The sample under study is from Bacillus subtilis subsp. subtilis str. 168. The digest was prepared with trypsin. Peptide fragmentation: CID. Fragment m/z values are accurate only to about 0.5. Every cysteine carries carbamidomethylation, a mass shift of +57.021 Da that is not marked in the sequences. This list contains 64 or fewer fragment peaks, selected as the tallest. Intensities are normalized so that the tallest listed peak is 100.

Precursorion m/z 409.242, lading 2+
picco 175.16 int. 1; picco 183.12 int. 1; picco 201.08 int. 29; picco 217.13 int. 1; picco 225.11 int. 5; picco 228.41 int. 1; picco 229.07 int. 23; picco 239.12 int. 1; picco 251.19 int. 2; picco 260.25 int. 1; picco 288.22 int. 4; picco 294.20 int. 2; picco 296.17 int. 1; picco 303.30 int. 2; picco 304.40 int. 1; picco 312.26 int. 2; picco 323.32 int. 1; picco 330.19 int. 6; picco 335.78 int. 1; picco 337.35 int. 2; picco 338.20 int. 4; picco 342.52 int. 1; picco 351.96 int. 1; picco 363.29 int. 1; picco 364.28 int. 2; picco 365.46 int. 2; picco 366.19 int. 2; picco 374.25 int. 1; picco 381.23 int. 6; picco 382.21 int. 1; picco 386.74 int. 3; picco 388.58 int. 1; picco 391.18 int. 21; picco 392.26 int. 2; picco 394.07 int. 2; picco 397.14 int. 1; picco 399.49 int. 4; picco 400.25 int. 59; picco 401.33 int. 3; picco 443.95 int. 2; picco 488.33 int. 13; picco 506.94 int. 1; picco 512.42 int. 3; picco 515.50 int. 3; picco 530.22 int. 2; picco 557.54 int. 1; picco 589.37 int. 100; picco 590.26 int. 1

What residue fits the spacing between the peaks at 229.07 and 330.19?
Measured gap 101.12 versus residue mass 101.05: a match to threonine (T).

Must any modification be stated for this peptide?
No reportable modification.

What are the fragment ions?
201.08 -> a2 | 229.07 -> b2 | 288.22 -> y2 | 330.19 -> b3 | 400.25 -> precursor-H2O 2+ | 401.33 -> y3 | 488.33 -> y4 | 512.42 -> b5-H2O | 589.37 -> y5 | 590.26 -> y5 isotope

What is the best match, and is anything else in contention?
{"DITSILR": "99%"}

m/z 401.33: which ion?
m/z: 401.33 | Ion: y3 | Description: the last 3 residues (ILR), charge 1+

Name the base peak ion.
m/z 589.37 represents y5, namely the last 5 residues (TSILR), charge 1+.

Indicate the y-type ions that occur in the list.
y2, y3, y4 and y5.

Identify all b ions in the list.
b2 and b3.